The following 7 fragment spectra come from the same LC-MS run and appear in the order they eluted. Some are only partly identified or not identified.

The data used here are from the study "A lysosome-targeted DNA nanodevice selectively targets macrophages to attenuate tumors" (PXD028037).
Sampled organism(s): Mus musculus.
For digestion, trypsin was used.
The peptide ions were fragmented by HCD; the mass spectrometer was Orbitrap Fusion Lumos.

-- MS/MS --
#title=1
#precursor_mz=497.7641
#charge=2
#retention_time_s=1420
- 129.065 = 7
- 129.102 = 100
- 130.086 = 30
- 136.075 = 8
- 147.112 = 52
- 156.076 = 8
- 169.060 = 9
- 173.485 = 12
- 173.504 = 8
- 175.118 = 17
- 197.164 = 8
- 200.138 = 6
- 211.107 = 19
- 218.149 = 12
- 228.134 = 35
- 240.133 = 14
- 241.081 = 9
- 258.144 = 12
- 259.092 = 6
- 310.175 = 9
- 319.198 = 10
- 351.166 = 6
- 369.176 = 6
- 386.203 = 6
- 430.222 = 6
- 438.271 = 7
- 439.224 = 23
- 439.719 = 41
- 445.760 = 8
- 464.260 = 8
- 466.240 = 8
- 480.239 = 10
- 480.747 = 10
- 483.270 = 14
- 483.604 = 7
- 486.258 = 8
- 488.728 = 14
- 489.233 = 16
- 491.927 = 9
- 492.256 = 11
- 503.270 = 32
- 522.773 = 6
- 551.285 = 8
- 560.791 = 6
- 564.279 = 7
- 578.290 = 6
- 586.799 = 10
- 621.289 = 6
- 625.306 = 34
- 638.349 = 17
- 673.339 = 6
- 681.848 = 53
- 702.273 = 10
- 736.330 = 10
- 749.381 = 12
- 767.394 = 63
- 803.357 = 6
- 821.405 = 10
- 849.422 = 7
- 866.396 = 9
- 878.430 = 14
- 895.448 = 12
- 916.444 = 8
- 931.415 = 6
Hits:
- VQEAEKYK - firm, 99%
Modifications: none
Precursor neutral mass: 993.514 Da
Termini: one end was not made by the enzyme
Ions assigned: 129.102 (y1-H2O); 767.394 (y6); 147.112 (y1); 439.719 (y7-NH3^2); 228.134 (b2); 130.086 (y1-NH3); 439.224 (y7-H2O^2); 211.107 (b2-NH3); 638.349 (y5); 878.430 (y7-NH3); 749.381 (y6-H2O); 895.448 (y7); 310.175 (y2); 136.075 (Imm-Y); 438.271 (y3); 200.138 (a2)

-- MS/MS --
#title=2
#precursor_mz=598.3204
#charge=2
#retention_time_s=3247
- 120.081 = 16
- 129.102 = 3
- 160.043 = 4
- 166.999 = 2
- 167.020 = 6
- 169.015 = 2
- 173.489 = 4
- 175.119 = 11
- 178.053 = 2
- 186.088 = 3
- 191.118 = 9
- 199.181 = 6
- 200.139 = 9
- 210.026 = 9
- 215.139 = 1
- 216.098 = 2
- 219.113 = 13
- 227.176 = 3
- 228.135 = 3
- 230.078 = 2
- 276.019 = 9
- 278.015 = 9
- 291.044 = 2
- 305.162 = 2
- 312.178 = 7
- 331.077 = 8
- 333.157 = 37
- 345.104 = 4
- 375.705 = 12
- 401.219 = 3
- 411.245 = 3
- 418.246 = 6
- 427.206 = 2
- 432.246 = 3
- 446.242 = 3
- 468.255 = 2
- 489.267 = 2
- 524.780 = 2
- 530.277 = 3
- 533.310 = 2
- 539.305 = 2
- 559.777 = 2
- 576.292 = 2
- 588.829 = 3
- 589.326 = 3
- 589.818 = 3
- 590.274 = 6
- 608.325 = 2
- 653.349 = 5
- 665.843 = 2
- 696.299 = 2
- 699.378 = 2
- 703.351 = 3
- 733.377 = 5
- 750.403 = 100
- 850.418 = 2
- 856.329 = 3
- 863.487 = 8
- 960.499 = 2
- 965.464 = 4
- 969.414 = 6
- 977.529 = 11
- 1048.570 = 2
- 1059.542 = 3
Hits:
- FANLPNQVHR - firm, 99%
Modifications: none
Precursor neutral mass: 1194.626 Da
Termini: one end was not made by the enzyme
Ions assigned: 750.403 (y6); 333.157 (b3); 120.081 (Imm-F); 219.113 (b2); 375.705 (y6^2); 977.529 (y8); 175.119 (y1); 191.118 (a2); 200.139 (internal NL-CO); 863.487 (y7); 312.178 (y2); 418.246 (a4); 733.377 (y6-NH3); 653.349 (y5); 446.242 (b4); 186.088 (internal AN); 411.245 (y3); 228.135 (internal NL); 432.246 (y7^2); 305.162 (a3); 539.305 (y4); 489.267 (y8^2); 576.292 (internal PNQVH); 960.499 (y8-NH3); 1048.570 (y9)

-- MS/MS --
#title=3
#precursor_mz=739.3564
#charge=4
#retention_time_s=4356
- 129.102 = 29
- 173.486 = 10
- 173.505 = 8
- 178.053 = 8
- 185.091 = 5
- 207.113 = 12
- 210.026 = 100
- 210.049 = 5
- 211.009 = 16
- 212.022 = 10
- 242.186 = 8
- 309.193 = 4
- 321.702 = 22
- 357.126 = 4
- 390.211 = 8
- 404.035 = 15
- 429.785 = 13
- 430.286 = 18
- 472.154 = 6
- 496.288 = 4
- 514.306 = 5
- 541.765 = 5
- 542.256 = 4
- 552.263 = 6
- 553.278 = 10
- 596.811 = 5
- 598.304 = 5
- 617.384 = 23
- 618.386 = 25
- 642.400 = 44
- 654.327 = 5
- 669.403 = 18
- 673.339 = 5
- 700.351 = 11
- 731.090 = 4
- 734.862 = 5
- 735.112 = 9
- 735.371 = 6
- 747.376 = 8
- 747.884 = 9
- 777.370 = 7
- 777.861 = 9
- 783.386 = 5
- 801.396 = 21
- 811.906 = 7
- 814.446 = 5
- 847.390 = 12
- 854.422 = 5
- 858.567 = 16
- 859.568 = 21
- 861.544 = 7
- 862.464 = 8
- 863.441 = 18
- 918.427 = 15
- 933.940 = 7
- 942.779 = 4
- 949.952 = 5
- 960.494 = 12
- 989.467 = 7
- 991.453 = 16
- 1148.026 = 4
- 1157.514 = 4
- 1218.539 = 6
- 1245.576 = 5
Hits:
- KDAQMVHSNALNEDTQDELGDPRLEK picked at isotope +1 - good, 90%
Modifications: none
Precursor neutral mass: 2953.396 Da (M+1 peak)
Ions assigned: 642.400 (y5); 129.102 (y1-H2O); 321.702 (y5^2); 735.112 (parent-NH3^4 isotope); 777.370 (b14^2); 552.263 (b15^3); 541.765 (b10^2); 673.339 (b6); 814.446 (y7); 598.304 (b11^2); 734.862 (parent-NH3^4); 1148.026 (b21-NH3^2)

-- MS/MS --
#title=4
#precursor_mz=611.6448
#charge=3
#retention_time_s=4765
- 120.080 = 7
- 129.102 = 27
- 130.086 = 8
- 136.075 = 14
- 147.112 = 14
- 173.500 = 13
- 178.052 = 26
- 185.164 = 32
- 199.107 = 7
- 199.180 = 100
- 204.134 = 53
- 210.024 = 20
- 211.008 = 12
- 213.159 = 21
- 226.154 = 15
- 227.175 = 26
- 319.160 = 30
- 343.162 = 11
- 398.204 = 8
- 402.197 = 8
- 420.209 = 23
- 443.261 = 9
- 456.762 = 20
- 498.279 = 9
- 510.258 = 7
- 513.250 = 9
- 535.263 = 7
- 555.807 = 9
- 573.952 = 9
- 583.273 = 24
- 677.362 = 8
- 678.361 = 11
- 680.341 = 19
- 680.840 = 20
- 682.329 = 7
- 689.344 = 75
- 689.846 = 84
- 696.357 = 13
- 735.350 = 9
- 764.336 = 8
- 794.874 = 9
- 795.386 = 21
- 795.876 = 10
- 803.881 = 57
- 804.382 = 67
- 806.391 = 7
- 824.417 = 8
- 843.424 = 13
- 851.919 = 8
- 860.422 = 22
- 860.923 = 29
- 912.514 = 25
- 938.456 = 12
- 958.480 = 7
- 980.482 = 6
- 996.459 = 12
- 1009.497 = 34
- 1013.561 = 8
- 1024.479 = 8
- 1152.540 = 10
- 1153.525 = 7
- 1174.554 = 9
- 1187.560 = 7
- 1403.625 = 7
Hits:
- ILGGDPKGDHFLYTN(deam)GK - firm, 99%
Modifications: deamidation on N15
Precursor neutral mass: 1831.913 Da
Ions assigned: 199.180 (a2); 689.846 (y12^2 isotope); 689.344 (y12^2); 804.382 (y15^2 isotope); 803.881 (y15^2); 204.134 (y2); 319.160 (y3); 860.923 (y16^2 isotope); 129.102 (y1-H2O); 227.175 (b2); 583.273 (y5); 420.209 (y4); 860.422 (y16^2); 680.840 (y12-H2O^2 isotope); 680.341 (y12-H2O^2); 226.154 (internal PK); 147.112 (y1); 136.075 (Imm-Y); 843.424 (y7); 696.357 (y6); 343.162 (internal LGGD); 1152.540 (y10); 513.250 (internal DHFL); 794.874 (y15-H2O^2); 573.952 (y16^3); 398.204 (internal GDPK); 130.086 (y1-NH3); 402.197 (y4-H2O); 806.391 (b15-H2O^2); 535.263 (internal PKGDH); 120.080 (Imm-F); 682.329 (internal PKGDHF); 980.482 (y8)

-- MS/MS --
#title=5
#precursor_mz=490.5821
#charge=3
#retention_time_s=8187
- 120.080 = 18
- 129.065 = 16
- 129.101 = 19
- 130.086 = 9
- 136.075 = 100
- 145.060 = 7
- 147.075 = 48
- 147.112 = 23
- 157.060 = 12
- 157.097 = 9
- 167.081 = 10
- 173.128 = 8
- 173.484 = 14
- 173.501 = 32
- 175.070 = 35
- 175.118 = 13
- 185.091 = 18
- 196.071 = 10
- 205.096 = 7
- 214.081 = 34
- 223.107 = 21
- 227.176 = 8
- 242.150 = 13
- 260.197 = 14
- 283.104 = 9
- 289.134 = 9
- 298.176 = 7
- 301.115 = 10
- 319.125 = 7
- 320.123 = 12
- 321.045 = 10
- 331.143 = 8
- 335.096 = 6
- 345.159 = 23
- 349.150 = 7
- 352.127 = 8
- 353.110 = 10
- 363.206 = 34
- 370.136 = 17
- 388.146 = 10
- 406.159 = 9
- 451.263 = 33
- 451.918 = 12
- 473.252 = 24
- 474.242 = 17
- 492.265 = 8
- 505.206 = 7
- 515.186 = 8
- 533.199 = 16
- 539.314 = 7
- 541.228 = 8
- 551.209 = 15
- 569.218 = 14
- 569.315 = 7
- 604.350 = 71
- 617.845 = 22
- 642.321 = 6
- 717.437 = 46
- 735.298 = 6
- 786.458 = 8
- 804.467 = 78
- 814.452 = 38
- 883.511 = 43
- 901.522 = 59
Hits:
- SSGSSYPSLLQCLK - firm, 99%
Modifications: none
Precursor neutral mass: 1468.724 Da
Ions assigned: 136.075 (Imm-Y); 804.467 (y7); 604.350 (y5); 901.522 (y8); 147.075 (a2); 717.437 (y6); 883.511 (y8-H2O); 175.070 (b2); 214.081 (b3-H2O); 363.206 (y3); 451.263 (y8^2); 473.252 (y4-H2O); 147.112 (y1); 345.159 (internal LQC); 129.101 (y1-H2O); 185.091 (internal PS); 474.242 (y4-NH3); 551.209 (b6-H2O); 260.197 (y2); 569.218 (b6); 242.150 (internal LQ); 157.060 (b2-H2O); 388.146 (b5-H2O); 301.115 (b4-H2O); 167.081 (internal PS-H2O); 157.097 (internal PS-CO); 406.159 (b5); 130.086 (y1-NH3); 541.228 (a6); 227.176 (internal LL); 786.458 (y7-H2O); 319.125 (b4); 145.060 (internal SG); 298.176 (internal PSL); 735.298 (b8-H2O)

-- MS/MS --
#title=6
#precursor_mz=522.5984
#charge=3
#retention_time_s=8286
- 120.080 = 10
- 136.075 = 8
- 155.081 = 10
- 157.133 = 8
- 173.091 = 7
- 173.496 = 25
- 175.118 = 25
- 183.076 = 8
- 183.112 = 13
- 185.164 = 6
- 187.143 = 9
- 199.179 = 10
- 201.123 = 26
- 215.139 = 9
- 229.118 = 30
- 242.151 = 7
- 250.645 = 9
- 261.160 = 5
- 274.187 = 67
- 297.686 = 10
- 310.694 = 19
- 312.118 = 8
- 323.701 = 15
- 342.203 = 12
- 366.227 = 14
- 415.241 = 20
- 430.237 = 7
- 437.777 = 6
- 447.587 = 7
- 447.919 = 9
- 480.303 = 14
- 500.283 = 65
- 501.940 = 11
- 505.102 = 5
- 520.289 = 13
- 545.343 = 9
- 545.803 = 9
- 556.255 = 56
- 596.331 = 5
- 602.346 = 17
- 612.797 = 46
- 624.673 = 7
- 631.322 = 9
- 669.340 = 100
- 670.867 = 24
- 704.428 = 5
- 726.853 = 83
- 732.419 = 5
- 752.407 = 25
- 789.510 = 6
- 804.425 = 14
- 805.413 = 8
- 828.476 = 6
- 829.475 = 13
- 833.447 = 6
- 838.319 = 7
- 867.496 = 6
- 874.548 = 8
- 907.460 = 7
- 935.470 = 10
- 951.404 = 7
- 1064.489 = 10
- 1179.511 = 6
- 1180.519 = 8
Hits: unassigned
Precursor neutral mass: 1564.773 Da

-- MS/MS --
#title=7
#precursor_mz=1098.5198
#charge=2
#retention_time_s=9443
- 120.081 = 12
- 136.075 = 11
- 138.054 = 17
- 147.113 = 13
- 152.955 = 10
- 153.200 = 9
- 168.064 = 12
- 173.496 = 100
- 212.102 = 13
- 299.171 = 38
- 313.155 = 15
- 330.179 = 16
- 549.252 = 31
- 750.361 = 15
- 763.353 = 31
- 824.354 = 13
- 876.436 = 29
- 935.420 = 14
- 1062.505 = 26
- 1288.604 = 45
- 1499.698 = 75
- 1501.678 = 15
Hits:
- LGQYSFPNPEWLDVSEDAK picked at isotope +1 - good, 90%
Modifications: none
Precursor neutral mass: 2195.025 Da (M+1 peak)
Ions assigned: 1499.698 (y13); 1288.604 (y11); 299.171 (b3); 549.252 (y5); 763.353 (y7); 876.436 (y8); 1062.505 (y9); 750.361 (y13^2); 212.102 (internal PN); 147.113 (y1); 120.081 (Imm-F); 136.075 (Imm-Y)